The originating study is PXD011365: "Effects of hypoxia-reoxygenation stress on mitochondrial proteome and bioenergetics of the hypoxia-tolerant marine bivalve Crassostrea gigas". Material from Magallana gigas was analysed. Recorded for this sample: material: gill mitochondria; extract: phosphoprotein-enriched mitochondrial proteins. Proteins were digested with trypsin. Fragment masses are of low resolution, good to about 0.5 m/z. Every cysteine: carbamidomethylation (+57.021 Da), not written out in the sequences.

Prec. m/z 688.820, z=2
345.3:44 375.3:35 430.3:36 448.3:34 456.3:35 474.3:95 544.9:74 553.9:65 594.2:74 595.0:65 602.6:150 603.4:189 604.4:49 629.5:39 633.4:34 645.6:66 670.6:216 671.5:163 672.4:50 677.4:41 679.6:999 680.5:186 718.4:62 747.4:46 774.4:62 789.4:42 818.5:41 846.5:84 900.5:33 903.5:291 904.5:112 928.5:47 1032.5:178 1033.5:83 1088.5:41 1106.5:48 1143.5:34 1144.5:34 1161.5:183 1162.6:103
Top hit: SKEEGGADEVAER
Confidence: 99%
Modifications: none; Elemental formula: C54H89N17O25; Matched intensity: 61%; Backbone bonds with an ion: 8 of 12; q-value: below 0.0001; Neutral mass: 1375.625 Da; Stretches of unproven order: E4-G5, E9-V10, A11-R13
Marked peaks:
precursor-H2O²⁺: 679.6
y9 or b9: 903.5
y5: 603.4
y11: 1161.5
y10: 1032.5
y11 iso1: 1162.6
b4 or y4: 474.3
y8: 846.5
y10 iso1: 1033.5
y12²⁺: 645.6
y6: 718.4
b8: 774.4
y5 iso1: 604.4
b3: 345.3
y7: 789.4
y3: 375.3
y11-H2O: 1143.5